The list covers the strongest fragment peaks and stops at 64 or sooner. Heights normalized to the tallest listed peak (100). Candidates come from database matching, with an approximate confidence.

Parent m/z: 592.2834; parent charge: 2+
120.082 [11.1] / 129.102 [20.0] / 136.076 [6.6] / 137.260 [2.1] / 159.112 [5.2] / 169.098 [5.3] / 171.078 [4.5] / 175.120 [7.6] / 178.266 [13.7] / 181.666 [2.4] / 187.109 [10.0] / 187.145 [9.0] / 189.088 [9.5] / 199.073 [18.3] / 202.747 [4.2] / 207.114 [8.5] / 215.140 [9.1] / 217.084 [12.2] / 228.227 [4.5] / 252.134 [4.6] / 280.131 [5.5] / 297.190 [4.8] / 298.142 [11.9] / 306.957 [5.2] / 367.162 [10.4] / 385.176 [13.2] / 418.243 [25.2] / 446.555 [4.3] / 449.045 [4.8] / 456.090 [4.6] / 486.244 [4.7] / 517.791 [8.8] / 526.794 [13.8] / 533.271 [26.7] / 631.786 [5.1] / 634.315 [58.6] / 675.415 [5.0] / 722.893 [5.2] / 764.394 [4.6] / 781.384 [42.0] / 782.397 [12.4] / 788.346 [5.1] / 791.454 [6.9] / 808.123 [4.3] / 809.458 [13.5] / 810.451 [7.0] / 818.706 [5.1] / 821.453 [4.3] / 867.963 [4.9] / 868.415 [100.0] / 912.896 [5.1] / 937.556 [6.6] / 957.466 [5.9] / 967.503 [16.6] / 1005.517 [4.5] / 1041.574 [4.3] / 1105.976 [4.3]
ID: ESVSFTDGSVR
Confidence: 0.99
Formula: C49H78N14O20 | Monoisotopic mass: 1182.5517 Da | Precursor error: +0.5 ppm | Matched intensity: 58% | Cleavages seen: 7 of 10 | Protein match: YTH domain-containing protein 1 (YTHDC1, Q96MU7) | Species: Homo sapiens | Residues whose order the peaks leave open: E1-S2, G8-V10
Fragment matches: 868.415 y8, 634.315 y6, 781.384 y7, 533.271 y5, 418.243 y4, 199.073 b2-H2O, 967.503 y9, 385.176 b4-H2O, 217.084 b2, 298.142 b3-H2O, 120.082 F immonium, 187.109 internal-SV, 189.088 a2, 175.120 y1, 169.098 internal-SV-H2O, 159.112 internal-SV-CO

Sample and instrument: This sample is of Homo sapiens origin. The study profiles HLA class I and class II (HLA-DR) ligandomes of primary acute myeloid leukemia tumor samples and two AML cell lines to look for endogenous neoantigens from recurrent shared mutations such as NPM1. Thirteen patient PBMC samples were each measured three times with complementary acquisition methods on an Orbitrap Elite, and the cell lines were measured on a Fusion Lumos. Enzyme: none (no digestion step). Precursors were fragmented using HCD.